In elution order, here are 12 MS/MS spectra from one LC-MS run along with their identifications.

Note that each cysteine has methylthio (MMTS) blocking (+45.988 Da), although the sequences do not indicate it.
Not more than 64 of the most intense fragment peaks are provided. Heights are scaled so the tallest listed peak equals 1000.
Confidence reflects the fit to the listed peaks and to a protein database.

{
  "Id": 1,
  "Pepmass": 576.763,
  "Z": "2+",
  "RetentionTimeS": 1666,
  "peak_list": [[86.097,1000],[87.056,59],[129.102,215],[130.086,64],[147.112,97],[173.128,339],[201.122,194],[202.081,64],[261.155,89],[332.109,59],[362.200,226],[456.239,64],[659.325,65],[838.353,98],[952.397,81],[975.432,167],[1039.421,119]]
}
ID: LSNDDM(ox)VTNK (0.99)
Matched intensity: 94%
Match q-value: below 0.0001
From protein: Importin alpha re-exporter (CSE1, P33307)
Neutral mass: 1151.511 Da
Residues the ladder does not order: D4-V7
Annotation: 86.097 = L/I immonium, 87.056 = N immonium, 129.102 = y1-H2O, 130.086 = y1-NH3, 147.112 = y1, 173.128 = a2, 201.122 = b2, 202.081 = int(SN), 261.155 = y2, 362.200 = y3, 838.353 = y7, 952.397 = y8, 975.432 = y9-CH4SO, 1039.421 = y9

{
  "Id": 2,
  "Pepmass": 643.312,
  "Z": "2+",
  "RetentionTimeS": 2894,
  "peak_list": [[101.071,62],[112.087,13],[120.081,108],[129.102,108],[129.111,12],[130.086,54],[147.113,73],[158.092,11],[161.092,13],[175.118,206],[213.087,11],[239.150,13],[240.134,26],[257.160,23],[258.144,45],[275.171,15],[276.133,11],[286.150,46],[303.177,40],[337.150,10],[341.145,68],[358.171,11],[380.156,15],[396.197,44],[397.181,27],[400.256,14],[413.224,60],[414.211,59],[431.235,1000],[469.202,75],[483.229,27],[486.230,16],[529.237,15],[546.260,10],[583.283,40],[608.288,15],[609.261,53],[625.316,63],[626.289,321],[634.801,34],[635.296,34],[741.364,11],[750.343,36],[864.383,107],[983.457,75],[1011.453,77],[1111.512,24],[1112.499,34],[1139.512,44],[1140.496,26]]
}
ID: STFREENFQK (0.90)
Matched intensity: 27%
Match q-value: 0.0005
From protein: ATP-dependent RNA helicase DOB1 (MTR4, P47047)
Neutral mass: 1284.609 Da
Residues the ladder does not order: S1-E6
Annotation: 101.071 = Q immonium, 112.087 = R-NH3 immonium, 120.081 = F immonium, 129.102 = y1-H2O, 130.086 = y1-NH3, 147.113 = y1, 161.092 = a2, 257.160 = y2-H2O, 258.144 = y2-NH3, 275.171 = y2, 634.801 = p-NH3^2, 750.343 = b6, 864.383 = b7, 983.457 = a8, 1011.453 = b8, 1111.512 = a9, 1139.512 = b9

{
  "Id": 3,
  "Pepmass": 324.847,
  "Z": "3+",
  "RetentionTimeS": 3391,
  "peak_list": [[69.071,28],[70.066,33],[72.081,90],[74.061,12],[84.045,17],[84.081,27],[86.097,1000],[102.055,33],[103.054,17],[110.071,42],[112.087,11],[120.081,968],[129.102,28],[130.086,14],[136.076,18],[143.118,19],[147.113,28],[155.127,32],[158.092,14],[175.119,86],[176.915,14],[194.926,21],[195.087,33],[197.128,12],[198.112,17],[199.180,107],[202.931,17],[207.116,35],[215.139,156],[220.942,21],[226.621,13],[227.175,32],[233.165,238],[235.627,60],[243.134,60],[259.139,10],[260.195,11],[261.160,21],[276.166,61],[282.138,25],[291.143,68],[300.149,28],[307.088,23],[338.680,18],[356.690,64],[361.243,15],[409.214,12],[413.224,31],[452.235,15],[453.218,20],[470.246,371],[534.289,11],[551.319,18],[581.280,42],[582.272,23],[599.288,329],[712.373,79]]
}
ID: FILEGHTR (0.99)
Matched intensity: 88%
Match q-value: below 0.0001
From protein: Coatomer subunit alpha (COP1, P53622)
Neutral mass: 971.519 Da
Residues the ladder does not order: F1-I2
Annotation: 74.061 = T immonium, 84.045 = E-H2O immonium, 86.097 = L/I immonium, 102.055 = E immonium, 110.071 = H immonium, 112.087 = R-NH3 immonium, 120.081 = F immonium, 158.092 = y1-NH3, 175.119 = y1, 195.087 = int(GH), 198.112 = y3-H2O^2, 199.180 = int(IL-CO), 207.116 = y3^2, 215.139 = int(LE-CO), 226.621 = y4-H2O^2, 227.175 = int(IL), 233.165 = a2, 235.627 = y4^2, 243.134 = int(LE), 259.139 = y2-NH3, 261.160 = b2, 276.166 = y2, 291.143 = y5-H2O^2, 300.149 = y5^2, 356.690 = y6^2, 413.224 = y3, 452.235 = y4-H2O, 453.218 = y4-NH3, 470.246 = y4, 581.280 = y5-H2O, 599.288 = y5, 712.373 = y6

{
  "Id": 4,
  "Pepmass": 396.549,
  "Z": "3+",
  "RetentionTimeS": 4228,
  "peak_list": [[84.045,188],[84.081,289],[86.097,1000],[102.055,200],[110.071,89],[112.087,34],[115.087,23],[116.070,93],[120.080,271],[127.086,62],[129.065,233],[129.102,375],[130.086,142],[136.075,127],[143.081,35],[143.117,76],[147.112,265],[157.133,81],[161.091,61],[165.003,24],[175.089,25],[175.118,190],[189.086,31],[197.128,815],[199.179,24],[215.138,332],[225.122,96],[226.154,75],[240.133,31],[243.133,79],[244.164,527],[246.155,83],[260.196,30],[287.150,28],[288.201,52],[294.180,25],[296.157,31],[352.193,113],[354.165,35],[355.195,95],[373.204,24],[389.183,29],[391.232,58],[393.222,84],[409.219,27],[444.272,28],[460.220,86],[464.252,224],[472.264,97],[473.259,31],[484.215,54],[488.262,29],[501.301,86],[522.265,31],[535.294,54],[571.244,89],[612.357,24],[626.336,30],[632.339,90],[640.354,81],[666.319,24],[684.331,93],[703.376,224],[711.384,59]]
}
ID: EIEIAMKEPK (0.99)
Matched intensity: 57%
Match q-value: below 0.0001
From protein: Peroxisomal membrane protein PEX14 (PEX14, P53112)
Neutral mass: 1186.625 Da
Residues the ladder does not order: E1-I2, E3-I4
Annotation: 84.045 = E-H2O immonium, 84.081 = K-NH3 immonium, 86.097 = L/I immonium, 102.055 = a1, 129.102 = y1-H2O, 130.086 = y1-NH3, 147.112 = y1, 215.138 = a2, 225.122 = b2-H2O, 226.154 = y2-H2O, 243.133 = b2, 244.164 = y2, 352.193 = y6^2, 354.165 = b3-H2O, 355.195 = y3-H2O, 373.204 = y3, 389.183 = int(MKE), 460.220 = int(AMKE), 464.252 = y8-H2O^2, 473.259 = y8^2, 501.301 = y4, 632.339 = y5, 703.376 = y6

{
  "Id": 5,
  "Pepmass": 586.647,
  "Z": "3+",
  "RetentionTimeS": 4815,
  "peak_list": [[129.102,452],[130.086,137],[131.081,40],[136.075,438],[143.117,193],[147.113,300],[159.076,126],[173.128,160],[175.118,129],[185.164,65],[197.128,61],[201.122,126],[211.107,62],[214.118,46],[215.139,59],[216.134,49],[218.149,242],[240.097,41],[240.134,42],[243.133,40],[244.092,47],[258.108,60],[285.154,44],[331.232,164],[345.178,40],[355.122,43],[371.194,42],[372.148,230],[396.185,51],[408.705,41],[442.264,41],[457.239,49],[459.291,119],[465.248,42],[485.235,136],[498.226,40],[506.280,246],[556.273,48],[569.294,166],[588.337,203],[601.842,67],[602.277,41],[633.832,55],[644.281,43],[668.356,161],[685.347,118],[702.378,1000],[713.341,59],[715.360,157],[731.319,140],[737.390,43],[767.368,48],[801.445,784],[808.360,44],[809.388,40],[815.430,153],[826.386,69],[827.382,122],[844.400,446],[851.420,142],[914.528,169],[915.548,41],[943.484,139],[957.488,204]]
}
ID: LSKEEQELVNEQLAK (0.99)
Matched intensity: 67%
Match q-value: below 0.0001
From protein: eIF-2-alpha kinase activator GCN1 (GCN1, P33892)
Neutral mass: 1756.919 Da
Residues the ladder does not order: L1-S2, K3-Q6
Annotation: 129.102 = y1-H2O, 130.086 = y1-NH3, 147.113 = y1, 173.128 = a2, 201.122 = b2, 214.118 = int(VN), 215.139 = int(EL-CO), 216.134 = int(SK), 218.149 = y2, 240.097 = int(EQ-H2O), 243.133 = int(EL), 244.092 = int(NE), 258.108 = int(EQ), 331.232 = y3, 345.178 = int(SKE), 371.194 = int(QEL), 372.148 = int(NEQ), 442.264 = y4-NH3, 459.291 = y4, 485.235 = int(NEQL), 569.294 = b5-H2O, 588.337 = y5, 685.347 = y6-NH3, 702.378 = y6, 715.360 = b6, 801.445 = y7, 826.386 = b7-H2O, 827.382 = b7-NH3, 844.400 = b7, 914.528 = y8, 957.488 = b8

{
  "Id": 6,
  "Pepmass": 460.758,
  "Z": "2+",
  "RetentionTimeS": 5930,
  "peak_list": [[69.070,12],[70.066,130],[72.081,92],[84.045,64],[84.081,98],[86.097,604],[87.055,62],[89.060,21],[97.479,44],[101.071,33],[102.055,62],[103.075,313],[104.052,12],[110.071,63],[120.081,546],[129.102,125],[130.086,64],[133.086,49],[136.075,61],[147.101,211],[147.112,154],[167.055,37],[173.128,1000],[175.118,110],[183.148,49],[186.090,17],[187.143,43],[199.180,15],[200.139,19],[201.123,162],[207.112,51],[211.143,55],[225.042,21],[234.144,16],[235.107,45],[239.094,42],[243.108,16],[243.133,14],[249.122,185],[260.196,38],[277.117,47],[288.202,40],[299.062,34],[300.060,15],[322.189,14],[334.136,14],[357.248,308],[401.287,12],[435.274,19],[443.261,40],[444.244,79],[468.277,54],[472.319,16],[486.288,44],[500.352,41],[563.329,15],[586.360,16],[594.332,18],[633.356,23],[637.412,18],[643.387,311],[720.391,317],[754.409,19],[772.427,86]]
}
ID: SLSFEPLK (0.99)
Matched intensity: 66%
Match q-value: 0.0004
From protein: Regulator of Ty1 transposition protein 107 (RTT107, P38850)
Neutral mass: 919.501 Da
Residues the ladder does not order: S1-L2
Annotation: 70.066 = P immonium, 84.045 = E-H2O immonium, 84.081 = K-NH3 immonium, 86.097 = L/I immonium, 102.055 = E immonium, 120.081 = F immonium, 129.102 = y1-H2O, 130.086 = y1-NH3, 147.112 = y1, 173.128 = a2, 183.148 = int(PL-CO), 201.123 = b2, 207.112 = int(SF-CO), 211.143 = int(PL), 235.107 = int(SF), 249.122 = int(FE-CO), 260.196 = y2, 277.117 = int(FE), 357.248 = y3, 468.277 = y4-H2O, 486.288 = y4, 633.356 = y5, 720.391 = y6

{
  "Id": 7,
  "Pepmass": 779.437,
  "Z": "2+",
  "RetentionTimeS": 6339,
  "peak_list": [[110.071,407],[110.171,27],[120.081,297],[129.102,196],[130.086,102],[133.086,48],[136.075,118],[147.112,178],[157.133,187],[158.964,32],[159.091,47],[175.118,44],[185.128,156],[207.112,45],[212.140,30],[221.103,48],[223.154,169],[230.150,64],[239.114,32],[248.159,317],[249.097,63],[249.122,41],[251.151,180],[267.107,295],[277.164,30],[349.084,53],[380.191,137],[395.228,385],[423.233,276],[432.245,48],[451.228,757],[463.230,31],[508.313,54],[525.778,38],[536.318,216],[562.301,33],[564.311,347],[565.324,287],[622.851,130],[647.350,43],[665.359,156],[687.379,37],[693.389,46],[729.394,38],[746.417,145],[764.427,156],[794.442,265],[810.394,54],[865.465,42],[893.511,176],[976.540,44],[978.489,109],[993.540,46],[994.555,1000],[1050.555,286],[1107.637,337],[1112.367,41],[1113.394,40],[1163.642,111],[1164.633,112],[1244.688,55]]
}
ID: ALEHITVTQGIFTK (0.99)
Matched intensity: 86%
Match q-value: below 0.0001
From protein: Clustered mitochondria protein 1 (CLU1, Q03690)
Neutral mass: 1556.859 Da
Residues the ladder does not order: A1-L2
Annotation: 110.071 = H immonium, 120.081 = F immonium, 129.102 = y1-H2O, 130.086 = y1-NH3, 147.112 = y1, 157.133 = a2, 185.128 = b2, 223.154 = int(HI-CO), 230.150 = y2-H2O, 239.114 = int(EH-CO), 248.159 = y2, 249.097 = int(EH-H2O), 249.122 = int(FT), 251.151 = int(HI), 267.107 = int(EH), 380.191 = int(LEH), 395.228 = y3, 423.233 = a4, 451.228 = b4, 508.313 = y4, 525.778 = b10^2, 536.318 = a5, 564.311 = b5, 622.851 = y11^2, 647.350 = b6-H2O, 665.359 = b6, 687.379 = y12^2, 693.389 = y6, 746.417 = b7-H2O, 764.427 = b7, 794.442 = y7, 865.465 = b8, 893.511 = y8, 976.540 = y9-H2O, 993.540 = b9, 994.555 = y9, 1050.555 = b10, 1107.637 = y10, 1163.642 = b11, 1244.688 = y11

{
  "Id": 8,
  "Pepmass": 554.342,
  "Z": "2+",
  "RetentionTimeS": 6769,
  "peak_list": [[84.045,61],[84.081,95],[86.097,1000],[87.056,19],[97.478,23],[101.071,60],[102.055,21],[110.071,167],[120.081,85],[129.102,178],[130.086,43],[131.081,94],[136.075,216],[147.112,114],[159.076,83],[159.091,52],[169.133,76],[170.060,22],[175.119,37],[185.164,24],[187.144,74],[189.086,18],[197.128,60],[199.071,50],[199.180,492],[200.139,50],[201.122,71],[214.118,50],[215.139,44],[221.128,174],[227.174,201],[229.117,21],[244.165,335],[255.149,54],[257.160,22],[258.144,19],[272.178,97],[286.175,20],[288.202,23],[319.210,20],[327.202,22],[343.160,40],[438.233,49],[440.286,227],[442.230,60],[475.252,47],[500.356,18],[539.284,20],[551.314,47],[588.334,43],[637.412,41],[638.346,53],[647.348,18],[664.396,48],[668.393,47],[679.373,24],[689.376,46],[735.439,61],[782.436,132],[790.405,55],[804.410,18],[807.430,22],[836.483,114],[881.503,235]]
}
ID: LIVNLDPVPK (0.99)
Matched intensity: 60%
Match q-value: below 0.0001
From protein: Phosphopantothenate--cysteine ligase CAB2 (CAB2, P40506)
Neutral mass: 1106.669 Da
Residues the ladder does not order: L5-D6, P7-V8
Annotation: 84.081 = K-NH3 immonium, 86.097 = L/I immonium, 87.056 = N immonium, 129.102 = y1-H2O, 130.086 = y1-NH3, 147.112 = y1, 169.133 = int(PV-CO), 197.128 = int(PV), 199.180 = a2, 201.122 = int(LD-CO), 214.118 = int(VN), 227.174 = b2, 229.117 = int(LD), 244.165 = y2, 327.202 = int(IVN), 343.160 = int(NLD), 440.286 = b4, 442.230 = int(VNLD), 668.393 = b6, 782.436 = y7, 881.503 = y8

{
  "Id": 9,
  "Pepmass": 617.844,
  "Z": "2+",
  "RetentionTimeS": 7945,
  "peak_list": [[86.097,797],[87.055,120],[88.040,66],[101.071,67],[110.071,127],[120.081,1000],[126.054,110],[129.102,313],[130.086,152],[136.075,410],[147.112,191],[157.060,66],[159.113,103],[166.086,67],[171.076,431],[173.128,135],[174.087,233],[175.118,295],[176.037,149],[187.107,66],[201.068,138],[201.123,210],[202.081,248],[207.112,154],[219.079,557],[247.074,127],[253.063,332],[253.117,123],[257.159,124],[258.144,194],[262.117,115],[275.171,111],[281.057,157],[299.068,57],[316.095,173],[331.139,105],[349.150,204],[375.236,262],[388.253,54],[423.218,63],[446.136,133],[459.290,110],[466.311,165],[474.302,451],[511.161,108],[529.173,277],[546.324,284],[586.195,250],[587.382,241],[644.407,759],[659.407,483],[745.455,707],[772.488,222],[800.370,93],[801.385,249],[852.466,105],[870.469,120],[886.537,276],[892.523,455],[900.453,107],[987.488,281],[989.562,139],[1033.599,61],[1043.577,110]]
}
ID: NSFNILSAIQK (0.99)
Matched intensity: 37%
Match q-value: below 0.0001
From protein: ATP-dependent RNA helicase DBP5 (DBP5, P20449)
Neutral mass: 1233.673 Da
Residues the ladder does not order: N1-S2
Annotation: 86.097 = L/I immonium, 87.055 = a1, 101.071 = Q immonium, 120.081 = F immonium, 129.102 = y1-H2O, 130.086 = y1-NH3, 147.112 = y1, 174.087 = a2, 202.081 = b2, 257.159 = y2-H2O, 258.144 = y2-NH3, 275.171 = y2, 331.139 = b3-H2O, 349.150 = b3, 388.253 = y3, 459.290 = y4, 546.324 = y5, 659.407 = y6, 772.488 = y7, 886.537 = y8, 1033.599 = y9

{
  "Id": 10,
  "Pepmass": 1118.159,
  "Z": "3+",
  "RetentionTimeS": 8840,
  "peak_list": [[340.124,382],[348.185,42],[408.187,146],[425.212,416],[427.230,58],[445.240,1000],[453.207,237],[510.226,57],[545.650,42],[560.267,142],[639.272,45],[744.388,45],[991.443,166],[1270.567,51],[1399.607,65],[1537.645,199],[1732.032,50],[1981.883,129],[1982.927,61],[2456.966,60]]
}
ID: (pyro)-QNNIGEQSM(ox)QELPEDQIEHEMEAIDPSNK (0.90)
Matched intensity: 89%
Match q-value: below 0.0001
From protein: Lysine-specific permease (LYP1, P32487)
Neutral mass: 3351.455 Da
Residues the ladder does not order: Q1-N3, Q7-L12, P13-I17, H19-E22, A23-I24, S27-K29
Annotation: 340.124 = b3, 348.185 = y3, 425.212 = a4, 427.230 = y4-H2O, 445.240 = y4, 453.207 = b4, 510.226 = b5, 560.267 = y5, 639.272 = b6, 744.388 = y7, 991.443 = y17^2, 1270.567 = y11, 1399.607 = y12, 1537.645 = b27-H2O^2, 1981.883 = y17

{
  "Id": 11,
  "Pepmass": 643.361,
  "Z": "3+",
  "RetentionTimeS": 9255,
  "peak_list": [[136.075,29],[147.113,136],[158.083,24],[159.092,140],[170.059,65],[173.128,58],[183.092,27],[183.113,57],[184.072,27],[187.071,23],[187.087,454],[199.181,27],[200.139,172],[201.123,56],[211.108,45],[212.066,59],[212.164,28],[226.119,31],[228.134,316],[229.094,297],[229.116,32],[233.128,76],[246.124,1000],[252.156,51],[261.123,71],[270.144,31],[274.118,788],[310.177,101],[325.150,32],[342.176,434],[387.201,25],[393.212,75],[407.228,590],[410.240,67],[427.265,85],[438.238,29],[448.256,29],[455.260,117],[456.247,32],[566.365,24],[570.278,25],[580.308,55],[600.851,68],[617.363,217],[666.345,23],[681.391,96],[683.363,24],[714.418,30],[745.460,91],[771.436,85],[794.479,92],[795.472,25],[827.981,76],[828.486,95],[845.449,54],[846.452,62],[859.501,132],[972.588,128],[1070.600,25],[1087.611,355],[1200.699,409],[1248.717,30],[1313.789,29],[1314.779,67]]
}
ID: SWLNNIIDLNKPIPYK (0.99)
Matched intensity: 76%
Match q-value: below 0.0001
From protein: Initiation-specific alpha-1,6-mannosyltransferase (OCH1, P31755)
Neutral mass: 1927.061 Da
Residues the ladder does not order: S1-W2, P12-I13
Annotation: 136.075 = Y immonium, 147.113 = y1, 159.092 = W immonium, 200.139 = int(LN-CO), 201.123 = int(ID-CO), 228.134 = int(LN), 229.094 = int(NN), 229.116 = int(ID), 233.128 = int(PY-CO), 246.124 = a2, 261.123 = int(PY), 274.118 = b2, 310.177 = y2, 342.176 = int(LNN), 387.201 = b3, 407.228 = y3, 455.260 = int(LNNI), 456.247 = int(NIID), 600.851 = y10^2, 617.363 = y5, 714.418 = y12^2, 745.460 = y6, 771.436 = y13^2, 827.981 = y14^2, 828.486 = y14^2+i, 859.501 = y7, 972.588 = y8, 1070.600 = y9-NH3, 1087.611 = y9, 1200.699 = y10, 1313.789 = y11

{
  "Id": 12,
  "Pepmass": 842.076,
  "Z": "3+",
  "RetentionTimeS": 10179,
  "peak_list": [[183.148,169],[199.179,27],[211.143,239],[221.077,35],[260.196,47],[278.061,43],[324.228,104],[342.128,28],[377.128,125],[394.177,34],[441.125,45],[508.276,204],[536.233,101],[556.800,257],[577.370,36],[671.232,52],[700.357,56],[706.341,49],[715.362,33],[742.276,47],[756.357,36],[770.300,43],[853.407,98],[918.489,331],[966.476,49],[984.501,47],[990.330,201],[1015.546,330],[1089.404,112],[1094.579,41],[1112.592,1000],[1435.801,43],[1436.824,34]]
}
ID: VCQYMVACVPLLPPPEDVAFLK (0.90)
Matched intensity: 90%
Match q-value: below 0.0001
From protein: 26S proteasome regulatory subunit RPN1 (RPN1, P38764)
Neutral mass: 2523.206 Da
Residues the ladder does not order: V1-Q3, Y4-M5, A7-C8, P10-L12, P15-D17, V18-F20, L21-K22
Annotation: 183.148 = int(PL-CO), 211.143 = int(PL), 221.077 = a2, 260.196 = y2, 278.061 = int(CQ), 324.228 = int(PLL), 342.128 = int(PED), 377.128 = b3, 394.177 = int(YMV), 441.125 = int(CQY), 508.276 = y9^2, 536.233 = int(PPPED), 556.800 = y10^2, 577.370 = y5, 671.232 = b5, 770.300 = b6, 918.489 = y8, 984.501 = y18-NH3^2, 990.330 = b8, 1015.546 = y9, 1089.404 = b9, 1094.579 = y10-H2O, 1112.592 = y10, 1435.801 = y13

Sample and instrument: organism=Saccharomyces cerevisiae. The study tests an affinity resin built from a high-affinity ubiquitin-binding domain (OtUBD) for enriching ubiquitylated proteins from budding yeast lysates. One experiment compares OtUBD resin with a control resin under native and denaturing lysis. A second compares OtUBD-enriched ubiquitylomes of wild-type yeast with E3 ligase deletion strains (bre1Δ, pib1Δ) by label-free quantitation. Experimental condition: material: whole cell lysate, affinity pulldown eluate; medium: YPD; time: mid-exponential phase. Enzyme: trypsin. For these measurements the instrument was Q Exactive.